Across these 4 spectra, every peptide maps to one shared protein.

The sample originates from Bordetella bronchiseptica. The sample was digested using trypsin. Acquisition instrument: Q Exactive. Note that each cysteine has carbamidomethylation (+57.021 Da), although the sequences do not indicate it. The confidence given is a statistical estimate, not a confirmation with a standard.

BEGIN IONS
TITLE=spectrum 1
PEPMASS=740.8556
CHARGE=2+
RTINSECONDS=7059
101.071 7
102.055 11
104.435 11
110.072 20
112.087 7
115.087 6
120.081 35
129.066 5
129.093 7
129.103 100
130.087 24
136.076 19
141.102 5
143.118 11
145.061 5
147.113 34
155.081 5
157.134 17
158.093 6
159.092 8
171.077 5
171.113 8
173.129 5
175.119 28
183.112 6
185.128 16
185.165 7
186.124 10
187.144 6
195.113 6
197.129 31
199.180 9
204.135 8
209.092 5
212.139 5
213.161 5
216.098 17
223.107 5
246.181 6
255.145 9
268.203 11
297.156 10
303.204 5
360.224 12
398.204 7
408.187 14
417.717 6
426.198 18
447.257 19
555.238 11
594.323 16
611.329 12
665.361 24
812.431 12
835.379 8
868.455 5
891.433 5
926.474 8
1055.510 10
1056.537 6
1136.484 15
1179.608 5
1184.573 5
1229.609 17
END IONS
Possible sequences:
1) (pyro)-QGKEENFAFSGGVK, probability 99%
Peak identities: y1 at 147.113, y2 at 246.181, y3 at 303.204, y4 at 360.224, y5 at 447.257, y6 at 594.323, y7 at 665.361, y8 at 812.431, y9 at 926.474, y10 at 1055.510, b3 at 297.156, b4 at 426.198, b5 at 555.238, y1-H2O at 129.103, y1-NH3 at 130.087, y8-NH3++ at 398.204, b4-H2O at 408.187, imm. Q at 101.071, imm. E at 102.055, imm. F at 120.081

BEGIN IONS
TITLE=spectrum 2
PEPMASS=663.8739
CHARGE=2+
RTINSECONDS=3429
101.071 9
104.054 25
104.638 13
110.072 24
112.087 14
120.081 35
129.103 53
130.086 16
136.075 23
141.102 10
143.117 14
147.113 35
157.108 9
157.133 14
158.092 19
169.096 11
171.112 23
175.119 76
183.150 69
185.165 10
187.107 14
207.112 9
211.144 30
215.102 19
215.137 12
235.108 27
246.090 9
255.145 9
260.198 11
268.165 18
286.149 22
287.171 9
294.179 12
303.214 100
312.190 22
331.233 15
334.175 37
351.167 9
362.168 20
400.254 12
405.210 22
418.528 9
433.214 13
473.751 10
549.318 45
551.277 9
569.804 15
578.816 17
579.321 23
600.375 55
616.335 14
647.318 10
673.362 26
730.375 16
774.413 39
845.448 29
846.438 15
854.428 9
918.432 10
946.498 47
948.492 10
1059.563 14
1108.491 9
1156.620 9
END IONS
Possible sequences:
1) VAPLTATGPTDKR, probability 99%
Peak identities: y1 at 175.119, y2 at 303.214, y5 at 616.335, y6 at 673.362, y7 at 774.413, y8 at 845.448, y9 at 946.498, y9++ at 473.751, y10 at 1059.563, y11 at 1156.620, y11++ at 578.816, b2 at 171.112, b3 at 268.165, y1-H2O at 157.108, y1-NH3 at 158.092, y11-H2O++ at 569.804, a2 at 143.117, int. PLT-H2O at 294.179, int. PLT at 312.190, imm. R-NH3 at 112.087, y11++ 13C at 579.321

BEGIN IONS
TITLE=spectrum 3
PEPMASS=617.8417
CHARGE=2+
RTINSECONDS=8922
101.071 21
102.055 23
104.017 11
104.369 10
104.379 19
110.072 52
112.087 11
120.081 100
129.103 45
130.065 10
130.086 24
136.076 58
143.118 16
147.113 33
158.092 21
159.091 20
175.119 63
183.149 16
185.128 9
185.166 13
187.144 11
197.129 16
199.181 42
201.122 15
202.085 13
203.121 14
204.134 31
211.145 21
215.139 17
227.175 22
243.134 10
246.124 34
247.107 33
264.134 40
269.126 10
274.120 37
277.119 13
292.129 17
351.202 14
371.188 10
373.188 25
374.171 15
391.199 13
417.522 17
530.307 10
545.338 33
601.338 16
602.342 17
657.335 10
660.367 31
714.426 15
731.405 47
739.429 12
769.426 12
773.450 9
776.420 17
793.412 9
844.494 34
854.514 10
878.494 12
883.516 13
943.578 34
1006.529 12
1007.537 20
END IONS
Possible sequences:
1) QYVLADAVISR, probability 99%
Peak identities: y1 at 175.119, y5 at 545.338, y6 at 660.367, y7 at 731.405, y8 at 844.494, b2 at 292.129, b3 at 391.199, y1-NH3 at 158.092, b2-H2O at 274.120, b3-H2O at 373.188, b3-NH3 at 374.171, a1 at 101.071, a2 at 264.134, imm. R-NH3 at 112.087, imm. Y at 136.076
Probably co-isolated: ILEYLAVQQR/2 at m/z 616.85, with b2 at 227.175, y4 at 530.307, y5 at 601.338, y6 at 714.426, y8 at 1006.529

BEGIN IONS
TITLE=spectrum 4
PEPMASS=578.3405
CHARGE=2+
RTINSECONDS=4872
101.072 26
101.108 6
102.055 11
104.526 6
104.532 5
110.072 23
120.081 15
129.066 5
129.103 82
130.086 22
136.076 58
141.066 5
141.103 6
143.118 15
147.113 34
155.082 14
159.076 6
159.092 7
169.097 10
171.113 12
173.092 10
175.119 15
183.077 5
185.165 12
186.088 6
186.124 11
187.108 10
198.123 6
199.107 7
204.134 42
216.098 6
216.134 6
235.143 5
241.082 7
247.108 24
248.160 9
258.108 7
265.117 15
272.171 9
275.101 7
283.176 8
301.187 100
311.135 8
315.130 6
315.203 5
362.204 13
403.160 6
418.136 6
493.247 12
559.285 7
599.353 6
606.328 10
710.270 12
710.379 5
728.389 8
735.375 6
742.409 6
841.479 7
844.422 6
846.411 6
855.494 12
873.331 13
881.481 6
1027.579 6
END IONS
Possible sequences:
1) KSVLEGAGLPGK, probability 99%
Peak identities: y1 at 147.113, y2 at 204.134, y3 at 301.187, y7 at 599.353, y8 at 728.389, y9 at 841.479, y11 at 1027.579, b2 at 216.134, b3 at 315.203, b8 at 742.409, b9 at 855.494, y1-H2O at 129.103, y1-NH3 at 130.086, y2-H2O at 186.124, y2-NH3 at 187.108, y3-H2O at 283.176, y8-H2O at 710.379, b2-H2O at 198.123, b2-NH3 at 199.107, a1 at 101.108, int. GAG at 186.088, int. EGA at 258.108, int. EGAG at 315.130, imm. E at 102.055

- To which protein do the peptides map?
  DNA gyrase subunit B (gyrB, A0ABR4RHH0).

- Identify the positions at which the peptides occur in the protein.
  VAPLTATGPTDKR (162-174), QGKEENFAFSGGVK (220-233), KSVLEGAGLPGK (409-420), QYVLADAVISR (599-609).

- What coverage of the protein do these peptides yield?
  6% (50 of 817 residues).